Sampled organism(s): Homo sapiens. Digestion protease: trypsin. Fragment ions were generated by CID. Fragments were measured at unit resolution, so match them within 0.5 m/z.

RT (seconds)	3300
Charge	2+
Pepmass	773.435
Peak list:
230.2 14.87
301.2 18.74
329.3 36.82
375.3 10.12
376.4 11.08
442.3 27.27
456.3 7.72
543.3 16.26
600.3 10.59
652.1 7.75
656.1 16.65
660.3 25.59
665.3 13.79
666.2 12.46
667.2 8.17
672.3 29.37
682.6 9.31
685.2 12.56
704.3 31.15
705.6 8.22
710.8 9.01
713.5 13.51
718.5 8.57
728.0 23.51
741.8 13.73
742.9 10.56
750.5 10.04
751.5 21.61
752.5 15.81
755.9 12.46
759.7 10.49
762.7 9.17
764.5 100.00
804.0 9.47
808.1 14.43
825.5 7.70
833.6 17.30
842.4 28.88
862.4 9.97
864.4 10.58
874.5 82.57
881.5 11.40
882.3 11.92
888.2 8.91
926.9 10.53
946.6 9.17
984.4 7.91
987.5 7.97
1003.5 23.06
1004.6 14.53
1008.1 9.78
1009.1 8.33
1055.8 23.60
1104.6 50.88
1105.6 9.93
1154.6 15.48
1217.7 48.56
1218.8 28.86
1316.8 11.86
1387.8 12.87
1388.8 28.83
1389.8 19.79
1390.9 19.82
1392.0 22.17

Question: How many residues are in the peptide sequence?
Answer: 12 residues.

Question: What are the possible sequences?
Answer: [TMT6plex]-VLTGLENVVC[Carbamidomethyl]GR
Match confidence: confident, 99%

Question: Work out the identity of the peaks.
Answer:
* 704.3 = y6
* 833.6 = y7
* 946.6 = y8
* 1003.5 = y9
* 1104.6 = y10
* 1217.7 = y11
* 329.3 = b1
* 442.3 = b2
* 543.3 = b3
* 600.3 = b4
* 713.5 = b5
* 842.4 = b6
* 1055.8 = b8
* 1154.6 = b9
* 825.5 = b6-NH3
* 301.2 = a1
* 764.5 = p-H2O 2+
* 1004.6 = y9 iso1
* 1105.6 = y10 iso1
* 1218.8 = y11 iso1

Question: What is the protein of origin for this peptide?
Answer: Colorectal mutant cancer protein (MCC, P23508), residues 165 to 176.

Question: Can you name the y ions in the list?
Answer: y6, y7, y8, y9, y10 and y11.

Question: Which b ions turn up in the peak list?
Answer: b1, b2, b3, b4, b5, b6, b8 and b9.